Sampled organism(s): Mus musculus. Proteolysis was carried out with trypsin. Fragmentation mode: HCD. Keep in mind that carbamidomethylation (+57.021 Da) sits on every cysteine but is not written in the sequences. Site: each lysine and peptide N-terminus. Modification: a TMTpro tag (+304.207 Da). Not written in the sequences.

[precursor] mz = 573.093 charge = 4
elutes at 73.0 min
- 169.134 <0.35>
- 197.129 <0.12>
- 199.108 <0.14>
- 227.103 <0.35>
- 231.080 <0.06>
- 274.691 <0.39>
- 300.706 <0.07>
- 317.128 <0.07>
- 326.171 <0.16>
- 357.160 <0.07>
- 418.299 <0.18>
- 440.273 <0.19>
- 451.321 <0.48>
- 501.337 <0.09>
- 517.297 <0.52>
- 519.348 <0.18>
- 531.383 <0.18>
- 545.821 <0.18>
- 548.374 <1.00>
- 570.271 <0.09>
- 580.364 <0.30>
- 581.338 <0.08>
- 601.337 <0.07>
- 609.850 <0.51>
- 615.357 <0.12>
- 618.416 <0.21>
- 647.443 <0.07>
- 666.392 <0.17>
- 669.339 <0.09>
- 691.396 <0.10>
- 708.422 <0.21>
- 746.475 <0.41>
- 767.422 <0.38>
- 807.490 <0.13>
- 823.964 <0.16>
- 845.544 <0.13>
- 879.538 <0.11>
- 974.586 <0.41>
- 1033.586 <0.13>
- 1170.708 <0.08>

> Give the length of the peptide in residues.
16 residues in total.

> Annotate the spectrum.
451.321  y1
548.374  y2
274.691  y2++
647.443  y3
418.299  b1
519.348  b2
618.416  b3
746.475  b4
845.544  b5
974.586  b6
1170.708  b8
501.337  b2-H2O
169.134  internal-PV-CO
197.129  internal-PV
199.108  internal-EP-CO
227.103  internal-EP
317.128  internal-VCG
326.171  internal-VEP
357.160  internal-PVC
570.271  internal-PVCGVG

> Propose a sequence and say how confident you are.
{"ITVQVEPVCGVGVVPK": "99%"}

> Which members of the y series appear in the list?
y1, y2 and y3.

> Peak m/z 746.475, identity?
Identity of m/z 746.475: b4 - the first 4 residues (ITVQ), charge 1+.